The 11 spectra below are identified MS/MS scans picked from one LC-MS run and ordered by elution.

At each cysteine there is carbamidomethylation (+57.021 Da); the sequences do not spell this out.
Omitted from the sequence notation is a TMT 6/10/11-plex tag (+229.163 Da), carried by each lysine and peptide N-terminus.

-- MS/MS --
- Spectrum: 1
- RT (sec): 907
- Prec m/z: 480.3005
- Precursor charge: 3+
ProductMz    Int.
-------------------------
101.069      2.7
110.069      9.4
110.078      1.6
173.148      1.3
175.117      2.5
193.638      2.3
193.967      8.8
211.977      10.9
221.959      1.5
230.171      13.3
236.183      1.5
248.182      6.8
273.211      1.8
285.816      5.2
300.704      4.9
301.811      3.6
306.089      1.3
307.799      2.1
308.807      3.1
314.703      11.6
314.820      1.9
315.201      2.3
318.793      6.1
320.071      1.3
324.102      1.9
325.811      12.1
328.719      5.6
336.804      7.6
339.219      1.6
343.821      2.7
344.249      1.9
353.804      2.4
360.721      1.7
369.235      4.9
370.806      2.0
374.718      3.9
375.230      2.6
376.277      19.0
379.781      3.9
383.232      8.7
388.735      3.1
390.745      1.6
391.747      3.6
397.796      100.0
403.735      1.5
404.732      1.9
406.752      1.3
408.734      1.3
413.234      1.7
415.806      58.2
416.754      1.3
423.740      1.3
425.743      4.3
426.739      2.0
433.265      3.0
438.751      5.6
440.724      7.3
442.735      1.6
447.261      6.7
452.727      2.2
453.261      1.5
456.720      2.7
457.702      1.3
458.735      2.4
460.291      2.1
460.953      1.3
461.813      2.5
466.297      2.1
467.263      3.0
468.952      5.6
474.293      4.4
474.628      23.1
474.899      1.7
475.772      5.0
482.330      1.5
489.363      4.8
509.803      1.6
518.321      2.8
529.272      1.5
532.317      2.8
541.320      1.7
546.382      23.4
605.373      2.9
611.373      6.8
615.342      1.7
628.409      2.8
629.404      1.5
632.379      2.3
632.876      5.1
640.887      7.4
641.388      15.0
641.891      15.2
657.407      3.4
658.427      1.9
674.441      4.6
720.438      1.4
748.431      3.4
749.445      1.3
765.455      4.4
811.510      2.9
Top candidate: RLEHQGIK (0.99)
PTMs: only the fixed ones; Mass error: -1.7 ppm; Protein's organism: Mus musculus; Stretches of unproven order: L2-E3
Labelled peaks: y(1) (376.277), y(2) (489.363), y(3) (546.382), y(4) (674.441), y(5) (811.510), b(1)^2 (193.638), b(3)^2 (314.703), b(4) (765.455), b(4)^2 (383.232), b(5)^2 (447.261), b(6)^2 (475.772), b(7)^2 (532.317), y(4)-NH3 (657.407), b(2)-NH3 (482.330), b(3)-NH3 (611.373), b(4)-NH3 (748.431), b(4)-NH3^2 (374.718), b(5)-NH3^2 (438.751), b(6)-NH3^2 (467.263), parent-H2O^3 (474.293), parent-NH3^3 (474.628), imm H (110.069), intact tag (230.171)

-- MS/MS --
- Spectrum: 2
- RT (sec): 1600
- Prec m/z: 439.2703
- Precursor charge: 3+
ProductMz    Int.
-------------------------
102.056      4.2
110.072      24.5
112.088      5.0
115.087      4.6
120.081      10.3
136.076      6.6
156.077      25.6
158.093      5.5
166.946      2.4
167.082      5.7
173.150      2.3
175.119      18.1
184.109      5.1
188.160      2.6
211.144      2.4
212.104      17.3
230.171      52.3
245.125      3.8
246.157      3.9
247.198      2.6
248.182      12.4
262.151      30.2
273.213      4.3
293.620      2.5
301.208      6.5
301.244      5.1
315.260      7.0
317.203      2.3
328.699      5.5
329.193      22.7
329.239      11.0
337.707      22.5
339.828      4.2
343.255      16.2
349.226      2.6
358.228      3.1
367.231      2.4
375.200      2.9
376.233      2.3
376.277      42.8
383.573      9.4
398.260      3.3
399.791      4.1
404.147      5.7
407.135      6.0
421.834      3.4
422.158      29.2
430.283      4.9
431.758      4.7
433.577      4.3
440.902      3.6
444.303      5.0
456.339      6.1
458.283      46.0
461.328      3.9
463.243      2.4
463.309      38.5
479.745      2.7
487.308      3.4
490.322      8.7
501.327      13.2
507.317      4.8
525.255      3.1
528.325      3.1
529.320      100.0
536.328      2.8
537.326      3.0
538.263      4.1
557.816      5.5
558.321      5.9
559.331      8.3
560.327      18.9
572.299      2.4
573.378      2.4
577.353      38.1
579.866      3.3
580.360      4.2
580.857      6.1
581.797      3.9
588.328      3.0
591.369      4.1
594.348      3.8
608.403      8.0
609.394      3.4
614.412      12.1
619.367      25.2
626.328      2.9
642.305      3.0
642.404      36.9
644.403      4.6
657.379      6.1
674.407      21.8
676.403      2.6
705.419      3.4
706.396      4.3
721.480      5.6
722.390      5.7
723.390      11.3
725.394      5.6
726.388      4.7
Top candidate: VEAIPNSK (0.99)
PTMs: only the fixed ones; Mass error: -1.7 ppm; Protein's organism: Mus musculus; Stretches of unproven order: none
Labelled peaks: y(1) (376.277), y(2) (463.309), y(3) (577.353), y(4) (674.407), y(4)^2 (337.707), b(1) (329.239), b(2) (458.283), b(3) (529.320), b(4) (642.404), y(3)-NH3 (560.327), y(4)-NH3 (657.379), y(4)-H2O^2 (328.699), y(4)-NH3^2 (329.193), a(1) (301.244), a(2) (430.283), a(3) (501.327), a(4) (614.412), internal PN-CO (184.109), internal IP (211.144), internal PN (212.104), imm E (102.056), intact tag (230.171)

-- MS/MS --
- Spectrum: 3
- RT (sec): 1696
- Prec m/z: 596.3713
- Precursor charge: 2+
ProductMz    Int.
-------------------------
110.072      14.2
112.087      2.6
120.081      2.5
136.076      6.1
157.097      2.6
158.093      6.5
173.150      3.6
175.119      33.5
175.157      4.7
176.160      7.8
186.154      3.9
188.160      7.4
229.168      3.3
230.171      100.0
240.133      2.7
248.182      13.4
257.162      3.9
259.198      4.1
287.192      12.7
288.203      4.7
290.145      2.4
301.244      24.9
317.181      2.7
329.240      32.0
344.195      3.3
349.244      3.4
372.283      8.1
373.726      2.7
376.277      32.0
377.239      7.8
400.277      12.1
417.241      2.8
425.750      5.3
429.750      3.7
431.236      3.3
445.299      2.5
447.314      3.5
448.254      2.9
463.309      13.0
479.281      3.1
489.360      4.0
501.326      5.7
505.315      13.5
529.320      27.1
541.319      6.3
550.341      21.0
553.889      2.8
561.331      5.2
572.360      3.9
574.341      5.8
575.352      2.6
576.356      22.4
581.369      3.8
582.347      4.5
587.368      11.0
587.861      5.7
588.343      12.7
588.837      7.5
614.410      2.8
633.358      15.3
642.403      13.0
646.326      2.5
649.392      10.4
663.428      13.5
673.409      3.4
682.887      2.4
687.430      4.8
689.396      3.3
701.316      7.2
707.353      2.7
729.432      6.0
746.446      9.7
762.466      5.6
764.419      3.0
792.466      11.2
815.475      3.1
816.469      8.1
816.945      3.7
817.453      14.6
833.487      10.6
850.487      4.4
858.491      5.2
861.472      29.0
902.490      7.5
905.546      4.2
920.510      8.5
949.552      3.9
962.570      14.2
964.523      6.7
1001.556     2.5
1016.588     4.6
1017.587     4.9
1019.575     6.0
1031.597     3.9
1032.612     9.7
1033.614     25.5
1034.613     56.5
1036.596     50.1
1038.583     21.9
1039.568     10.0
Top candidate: GLEISSK (0.99)
PTMs: only the fixed ones; Mass error: +0.3 ppm; Protein's organism: Mus musculus; Stretches of unproven order: none
Labelled peaks: y(1) (376.277), y(2) (463.309), y(3) (550.341), y(4) (663.428), y(5) (792.466), y(6) (905.546), b(1) (287.192), b(2) (400.277), b(3) (529.320), b(4) (642.403), b(5) (729.432), b(6) (816.469), y(2)-H2O (445.299), a(1) (259.198), a(2) (372.283), a(3) (501.326), a(4) (614.410), parent-H2O^2 (587.368), parent-NH3^2 (587.861), intact tag (230.171)
Likely interfering peptide: TSGVVQGVASVAEK, charge 3, m/z 597.35; its peaks: b(4) (574.341), y(3) (576.356), b(5) (673.409), b(7) (858.491)

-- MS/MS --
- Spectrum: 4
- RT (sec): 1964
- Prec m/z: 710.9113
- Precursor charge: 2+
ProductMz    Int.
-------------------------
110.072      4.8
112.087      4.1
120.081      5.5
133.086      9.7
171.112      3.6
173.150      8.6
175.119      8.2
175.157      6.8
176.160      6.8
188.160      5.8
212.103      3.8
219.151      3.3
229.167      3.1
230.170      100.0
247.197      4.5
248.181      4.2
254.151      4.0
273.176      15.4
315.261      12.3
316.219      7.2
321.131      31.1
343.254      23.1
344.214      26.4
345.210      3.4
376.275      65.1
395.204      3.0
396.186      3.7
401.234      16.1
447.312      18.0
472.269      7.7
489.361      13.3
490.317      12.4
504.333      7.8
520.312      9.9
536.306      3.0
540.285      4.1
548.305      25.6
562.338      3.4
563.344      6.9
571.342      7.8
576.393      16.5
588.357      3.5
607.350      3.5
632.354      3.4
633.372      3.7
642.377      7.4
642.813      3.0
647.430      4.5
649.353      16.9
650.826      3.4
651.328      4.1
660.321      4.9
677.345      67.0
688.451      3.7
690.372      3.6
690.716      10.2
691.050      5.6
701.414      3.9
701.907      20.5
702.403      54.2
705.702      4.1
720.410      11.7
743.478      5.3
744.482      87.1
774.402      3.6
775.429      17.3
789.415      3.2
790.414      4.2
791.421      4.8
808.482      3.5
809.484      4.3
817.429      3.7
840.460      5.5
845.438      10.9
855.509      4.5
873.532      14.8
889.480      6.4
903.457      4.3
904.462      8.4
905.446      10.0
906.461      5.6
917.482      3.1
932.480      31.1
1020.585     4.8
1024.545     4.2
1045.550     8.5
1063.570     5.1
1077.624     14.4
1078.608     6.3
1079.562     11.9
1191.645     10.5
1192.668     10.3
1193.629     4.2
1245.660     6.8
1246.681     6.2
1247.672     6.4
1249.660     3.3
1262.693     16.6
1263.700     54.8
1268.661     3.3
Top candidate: NGFEPASLK (0.99)
PTMs: only the fixed ones; Mass error: -3.3 ppm; Protein's organism: Mus musculus; Stretches of unproven order: none
Labelled peaks: y(1) (376.275), y(2) (489.361), y(3) (576.393), y(4) (647.430), y(5) (744.482), y(6) (873.532), y(7) (1020.585), y(8) (1077.624), b(1) (344.214), b(2) (401.234), b(3) (548.305), b(4) (677.345), b(5) (774.402), b(6) (845.438), b(7) (932.480), b(8) (1045.550), y(6)-H2O (855.509), b(4)-NH3 (660.321), a(1) (316.219), a(3) (520.312), a(4) (649.353), parent-H2O^2 (701.907), parent-NH3^2 (702.403), imm F (120.081), intact tag (230.170)

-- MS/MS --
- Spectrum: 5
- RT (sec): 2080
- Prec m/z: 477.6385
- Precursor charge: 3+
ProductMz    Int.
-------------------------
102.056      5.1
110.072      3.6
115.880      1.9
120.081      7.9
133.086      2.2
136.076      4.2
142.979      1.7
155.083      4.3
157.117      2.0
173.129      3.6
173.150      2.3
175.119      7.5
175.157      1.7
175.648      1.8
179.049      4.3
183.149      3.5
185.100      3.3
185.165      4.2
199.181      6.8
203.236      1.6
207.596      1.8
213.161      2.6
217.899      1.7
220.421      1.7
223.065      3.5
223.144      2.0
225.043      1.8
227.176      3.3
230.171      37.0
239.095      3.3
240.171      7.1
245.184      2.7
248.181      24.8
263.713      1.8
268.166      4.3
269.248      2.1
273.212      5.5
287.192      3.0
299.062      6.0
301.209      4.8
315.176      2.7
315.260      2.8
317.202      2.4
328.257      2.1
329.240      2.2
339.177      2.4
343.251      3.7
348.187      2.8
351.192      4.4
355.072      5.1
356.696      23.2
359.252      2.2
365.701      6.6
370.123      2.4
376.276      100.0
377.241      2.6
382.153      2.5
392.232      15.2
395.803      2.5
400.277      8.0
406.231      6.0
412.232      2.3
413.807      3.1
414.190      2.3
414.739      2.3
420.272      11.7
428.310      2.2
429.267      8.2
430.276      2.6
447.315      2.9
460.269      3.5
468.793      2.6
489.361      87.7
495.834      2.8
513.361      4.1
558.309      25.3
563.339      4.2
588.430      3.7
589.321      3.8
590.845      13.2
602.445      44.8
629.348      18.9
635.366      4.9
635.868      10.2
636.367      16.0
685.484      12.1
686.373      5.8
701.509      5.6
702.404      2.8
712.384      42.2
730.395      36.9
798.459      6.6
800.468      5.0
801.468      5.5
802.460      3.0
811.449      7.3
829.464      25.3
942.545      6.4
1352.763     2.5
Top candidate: AQEATVLLK (0.99)
PTMs: only the fixed ones; Mass error: +1.9 ppm; Protein's organism: Mus musculus; Stretches of unproven order: none
Labelled peaks: y(1) (376.276), y(2) (489.361), y(2)^2 (245.184), y(3) (602.445), y(4) (701.509), b(1) (301.209), b(2) (429.267), b(3) (558.309), b(4) (629.348), b(5) (730.395), b(6) (829.464), b(7) (942.545), y(1)-NH3 (359.252), b(5)-H2O (712.384), b(6)-H2O (811.449), a(1) (273.212), a(5) (702.404), a(6) (801.468), internal VL-CO (185.165), internal LL-CO (199.181), internal VL (213.161), internal LL (227.176), imm E (102.056), intact tag (230.171)

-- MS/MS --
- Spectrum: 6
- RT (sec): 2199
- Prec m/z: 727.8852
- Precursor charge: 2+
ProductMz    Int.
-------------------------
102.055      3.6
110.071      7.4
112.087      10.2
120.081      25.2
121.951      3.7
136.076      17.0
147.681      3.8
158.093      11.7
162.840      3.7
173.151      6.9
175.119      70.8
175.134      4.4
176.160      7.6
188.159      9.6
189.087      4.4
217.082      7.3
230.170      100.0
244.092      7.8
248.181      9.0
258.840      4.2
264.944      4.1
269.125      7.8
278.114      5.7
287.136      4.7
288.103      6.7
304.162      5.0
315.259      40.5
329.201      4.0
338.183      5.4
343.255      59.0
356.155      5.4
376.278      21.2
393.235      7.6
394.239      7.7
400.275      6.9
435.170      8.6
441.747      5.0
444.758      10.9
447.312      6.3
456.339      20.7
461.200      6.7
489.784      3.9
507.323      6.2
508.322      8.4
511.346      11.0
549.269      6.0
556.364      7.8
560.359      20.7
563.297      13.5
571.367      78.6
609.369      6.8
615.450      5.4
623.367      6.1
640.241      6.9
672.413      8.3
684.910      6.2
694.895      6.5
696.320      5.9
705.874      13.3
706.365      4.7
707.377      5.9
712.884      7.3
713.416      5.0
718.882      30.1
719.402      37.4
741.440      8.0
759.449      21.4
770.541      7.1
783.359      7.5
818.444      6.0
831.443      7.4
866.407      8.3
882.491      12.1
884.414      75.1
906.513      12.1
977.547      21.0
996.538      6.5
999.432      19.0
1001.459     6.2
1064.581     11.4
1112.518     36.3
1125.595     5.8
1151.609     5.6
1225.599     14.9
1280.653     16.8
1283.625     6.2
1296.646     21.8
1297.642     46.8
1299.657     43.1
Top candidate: LLDTSFASSER (0.99)
PTMs: only the fixed ones; Mass error: -3.9 ppm; Protein's organism: Mus musculus; Stretches of unproven order: none
Labelled peaks: y(1) (175.119), y(2) (304.162), y(5) (549.269), y(6) (696.320), y(7) (783.359), y(8) (884.414), y(9) (999.432), y(10) (1112.518), b(1) (343.255), b(2) (456.339), b(3) (571.367), b(4) (672.413), b(5) (759.449), b(6) (906.513), b(7) (977.547), b(8) (1064.581), b(9) (1151.609), b(10) (1280.653), y(1)-NH3 (158.093), y(2)-NH3 (287.136), y(4)-NH3 (461.200), y(8)-H2O (866.407), b(5)-H2O (741.440), a(1) (315.259), parent-H2O^2 (718.882), internal TS (189.087), internal DT (217.082), imm E (102.055), imm R-NH3 (112.087), imm F (120.081), intact tag (230.170)

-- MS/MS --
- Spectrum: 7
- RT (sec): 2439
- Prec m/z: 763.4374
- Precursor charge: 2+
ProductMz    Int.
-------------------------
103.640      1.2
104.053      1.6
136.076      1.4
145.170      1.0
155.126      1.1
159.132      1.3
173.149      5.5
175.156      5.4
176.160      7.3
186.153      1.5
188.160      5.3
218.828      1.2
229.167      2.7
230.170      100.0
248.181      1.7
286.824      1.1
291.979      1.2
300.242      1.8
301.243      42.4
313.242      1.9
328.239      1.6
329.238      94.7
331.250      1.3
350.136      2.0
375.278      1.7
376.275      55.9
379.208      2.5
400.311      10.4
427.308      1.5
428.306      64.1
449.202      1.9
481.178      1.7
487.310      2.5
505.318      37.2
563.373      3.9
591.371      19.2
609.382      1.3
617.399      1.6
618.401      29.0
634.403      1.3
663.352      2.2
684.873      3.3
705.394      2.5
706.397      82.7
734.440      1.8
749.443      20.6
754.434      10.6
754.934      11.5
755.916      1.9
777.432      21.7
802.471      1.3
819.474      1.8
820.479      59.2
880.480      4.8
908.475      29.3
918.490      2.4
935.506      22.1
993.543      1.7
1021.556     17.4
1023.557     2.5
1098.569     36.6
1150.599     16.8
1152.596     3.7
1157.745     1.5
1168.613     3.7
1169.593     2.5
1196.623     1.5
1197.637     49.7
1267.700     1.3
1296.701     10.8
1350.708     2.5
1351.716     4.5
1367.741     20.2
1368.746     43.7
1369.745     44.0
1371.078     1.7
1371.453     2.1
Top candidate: VVYDAMIEK (0.99)
PTMs: only the fixed ones; Mass error: -1.6 ppm; Protein's organism: Mus musculus; Stretches of unproven order: none
Labelled peaks: y(1) (376.275), y(2) (505.318), y(3) (618.401), y(4) (749.443), y(5) (820.479), y(6) (935.506), y(7) (1098.569), y(8) (1197.637), b(1) (329.238), b(2) (428.306), b(3) (591.371), b(4) (706.397), b(5) (777.432), b(6) (908.475), b(7) (1021.556), b(8) (1150.599), y(2)-H2O (487.310), y(5)-H2O (802.471), a(1) (301.243), a(2) (400.311), a(3) (563.373), a(6) (880.480), parent-H2O^2 (754.434), internal YDA (350.136), internal VYDA (449.202), internal YDAM (481.178), imm M (104.053), imm Y (136.076), intact tag (230.170), parent-H2O^2 isotope (754.934)

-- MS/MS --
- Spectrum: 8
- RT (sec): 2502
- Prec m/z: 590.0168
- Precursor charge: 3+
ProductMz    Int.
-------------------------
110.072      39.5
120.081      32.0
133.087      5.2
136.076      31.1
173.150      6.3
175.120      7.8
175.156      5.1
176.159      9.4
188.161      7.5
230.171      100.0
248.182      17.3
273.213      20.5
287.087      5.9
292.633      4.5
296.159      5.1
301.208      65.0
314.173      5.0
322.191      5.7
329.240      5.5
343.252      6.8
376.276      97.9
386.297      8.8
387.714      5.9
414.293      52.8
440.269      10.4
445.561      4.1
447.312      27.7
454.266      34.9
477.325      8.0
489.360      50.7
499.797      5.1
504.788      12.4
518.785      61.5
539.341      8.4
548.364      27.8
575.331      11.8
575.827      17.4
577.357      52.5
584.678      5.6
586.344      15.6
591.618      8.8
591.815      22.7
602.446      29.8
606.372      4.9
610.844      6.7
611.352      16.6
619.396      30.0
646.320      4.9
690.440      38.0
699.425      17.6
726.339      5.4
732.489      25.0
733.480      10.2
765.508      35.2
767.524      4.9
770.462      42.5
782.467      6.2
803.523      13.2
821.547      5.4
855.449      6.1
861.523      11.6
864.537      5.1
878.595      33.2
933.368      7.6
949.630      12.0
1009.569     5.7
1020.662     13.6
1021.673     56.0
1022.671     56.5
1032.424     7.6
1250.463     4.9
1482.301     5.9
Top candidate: VQELAHELATAK (0.99)
PTMs: only the fixed ones; Mass error: -0.6 ppm; Protein's organism: Mus musculus; Stretches of unproven order: Q2-E3
Labelled peaks: y(1) (376.276), y(2) (447.312), y(3) (548.364), y(4) (619.396), y(5) (732.489), y(6) (861.523), y(7)^2 (499.797), b(1) (329.240), b(3) (586.344), b(4) (699.425), b(5) (770.462), b(6)^2 (454.266), b(7)^2 (518.785), b(8)^2 (575.331), b(9)^2 (610.844), b(2)-NH3 (440.269), internal ELA-H2O (296.159), internal ELA (314.173), internal LAH (322.191), imm H (110.072), intact tag (230.171)

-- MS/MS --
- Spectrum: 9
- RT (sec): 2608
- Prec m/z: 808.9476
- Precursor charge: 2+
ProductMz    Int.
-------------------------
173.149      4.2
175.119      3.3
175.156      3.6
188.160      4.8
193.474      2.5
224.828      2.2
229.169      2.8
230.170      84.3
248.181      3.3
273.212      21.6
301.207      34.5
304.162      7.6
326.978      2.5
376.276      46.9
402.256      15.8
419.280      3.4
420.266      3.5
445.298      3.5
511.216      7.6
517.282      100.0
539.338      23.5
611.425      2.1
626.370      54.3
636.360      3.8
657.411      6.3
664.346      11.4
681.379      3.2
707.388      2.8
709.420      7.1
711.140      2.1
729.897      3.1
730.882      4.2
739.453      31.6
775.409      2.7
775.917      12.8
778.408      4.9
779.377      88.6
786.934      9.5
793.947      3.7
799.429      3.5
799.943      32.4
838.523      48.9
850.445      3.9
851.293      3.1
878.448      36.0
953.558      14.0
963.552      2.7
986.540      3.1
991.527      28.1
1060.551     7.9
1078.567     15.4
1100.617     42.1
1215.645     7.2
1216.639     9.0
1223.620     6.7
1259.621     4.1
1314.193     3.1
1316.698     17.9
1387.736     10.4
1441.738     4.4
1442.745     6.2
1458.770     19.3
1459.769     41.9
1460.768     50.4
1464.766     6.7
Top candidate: ATDFDVLSYK (0.99)
PTMs: only the fixed ones; Mass error: -3.5 ppm; Protein's organism: Mus musculus; Stretches of unproven order: none
Labelled peaks: y(1) (376.276), y(2) (539.338), y(3) (626.370), y(4) (739.453), y(5) (838.523), y(6) (953.558), y(7) (1100.617), y(8) (1215.645), y(9) (1316.698), b(1) (301.207), b(2) (402.256), b(3) (517.282), b(4) (664.346), b(5) (779.377), b(6) (878.448), b(7) (991.527), b(8) (1078.567), b(8)-H2O (1060.551), b(9)-H2O (1223.620), a(1) (273.212), a(4) (636.360), a(6) (850.445), parent-H2O^2 (799.943), intact tag (230.170), y(8) isotope (1216.639)

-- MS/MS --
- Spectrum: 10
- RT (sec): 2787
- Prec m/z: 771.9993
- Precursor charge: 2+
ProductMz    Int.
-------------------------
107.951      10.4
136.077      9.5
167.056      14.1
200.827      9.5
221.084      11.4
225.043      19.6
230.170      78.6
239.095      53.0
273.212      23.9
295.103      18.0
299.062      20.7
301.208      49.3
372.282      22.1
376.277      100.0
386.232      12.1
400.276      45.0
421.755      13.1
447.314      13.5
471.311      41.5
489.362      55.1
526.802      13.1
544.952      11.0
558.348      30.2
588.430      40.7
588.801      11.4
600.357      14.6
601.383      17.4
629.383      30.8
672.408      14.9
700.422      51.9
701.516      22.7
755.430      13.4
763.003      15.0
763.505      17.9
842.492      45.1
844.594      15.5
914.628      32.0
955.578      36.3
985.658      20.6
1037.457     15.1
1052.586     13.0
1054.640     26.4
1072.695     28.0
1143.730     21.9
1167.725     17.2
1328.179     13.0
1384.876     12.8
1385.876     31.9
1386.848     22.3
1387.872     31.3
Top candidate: AVASAAAALVLK (0.99)
PTMs: only the fixed ones; Mass error: -4.5 ppm; Protein's organism: Mus musculus; Stretches of unproven order: none
Labelled peaks: y(1) (376.277), y(2) (489.362), y(3) (588.430), y(4) (701.516), y(7) (914.628), y(8) (985.658), y(9) (1072.695), y(10) (1143.730), b(1) (301.208), b(2) (400.276), b(3) (471.311), b(4) (558.348), b(5) (629.383), b(6) (700.422), b(8) (842.492), b(9) (955.578), b(10) (1054.640), b(11) (1167.725), a(1) (273.212), a(2) (372.282), parent-H2O^2 (763.003), intact tag (230.170), parent-H2O^2 isotope (763.505)

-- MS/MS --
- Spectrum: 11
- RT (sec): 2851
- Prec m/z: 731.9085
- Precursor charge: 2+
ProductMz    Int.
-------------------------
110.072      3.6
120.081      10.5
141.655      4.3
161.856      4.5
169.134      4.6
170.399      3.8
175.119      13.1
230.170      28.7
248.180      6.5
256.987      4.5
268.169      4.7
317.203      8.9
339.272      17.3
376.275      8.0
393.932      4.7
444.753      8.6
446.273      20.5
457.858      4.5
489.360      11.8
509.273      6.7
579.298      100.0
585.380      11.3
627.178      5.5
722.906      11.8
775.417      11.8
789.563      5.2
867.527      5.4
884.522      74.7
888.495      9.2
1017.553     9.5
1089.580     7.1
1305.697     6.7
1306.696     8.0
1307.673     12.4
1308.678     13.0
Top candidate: SFDPVLEALSR (0.99)
PTMs: only the fixed ones; Mass error: -0.4 ppm; Protein's organism: Mus musculus; Stretches of unproven order: F2-D3, P4-V5, A8-S10
Labelled peaks: y(1) (175.119), y(4) (446.273), y(8) (884.522), b(1) (317.203), b(3) (579.298), b(5) (775.417), b(6) (888.495), b(7) (1017.553), parent-H2O^2 (722.906), imm F (120.081), intact tag (230.170)

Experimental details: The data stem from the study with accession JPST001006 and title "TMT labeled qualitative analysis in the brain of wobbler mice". Organism: Mus musculus. The study compares brain proteomes of wobbler mice, a model of amyotrophic lateral sclerosis (ALS), with wild-type littermates. Samples were TMT-labelled, pooled and fractionated at high pH; each run is one fraction of the pooled mixture. Brain proteins digested, TMT-labelled, pooled, high-pH reversed-phase fractionated; LC-MS/MS on Q Exactive. Proteolysis was carried out with trypsin. Spectrometer: Q Exactive.